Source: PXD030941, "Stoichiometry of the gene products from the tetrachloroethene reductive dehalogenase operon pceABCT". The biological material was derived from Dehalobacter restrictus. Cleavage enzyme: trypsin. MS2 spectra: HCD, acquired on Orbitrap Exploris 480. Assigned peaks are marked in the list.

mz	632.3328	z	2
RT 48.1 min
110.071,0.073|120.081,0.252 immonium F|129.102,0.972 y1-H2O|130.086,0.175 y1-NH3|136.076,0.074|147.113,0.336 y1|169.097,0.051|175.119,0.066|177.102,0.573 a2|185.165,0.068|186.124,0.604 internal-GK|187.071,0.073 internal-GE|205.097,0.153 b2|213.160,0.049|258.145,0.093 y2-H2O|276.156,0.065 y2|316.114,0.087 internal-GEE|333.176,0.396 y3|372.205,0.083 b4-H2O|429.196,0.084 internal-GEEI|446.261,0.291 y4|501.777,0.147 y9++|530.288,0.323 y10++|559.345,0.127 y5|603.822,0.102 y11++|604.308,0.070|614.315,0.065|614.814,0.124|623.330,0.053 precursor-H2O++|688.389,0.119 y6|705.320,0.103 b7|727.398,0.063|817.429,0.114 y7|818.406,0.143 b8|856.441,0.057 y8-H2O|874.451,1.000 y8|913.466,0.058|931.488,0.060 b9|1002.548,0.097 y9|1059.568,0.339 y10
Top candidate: GFGKGEEILGEK, probability 99%
Chemical formula: C56H90N14O19; Theoretical neutral mass: 1262.6507 Da; Cleavages seen: 11 of 11; Neutral mass: 1262.651 Da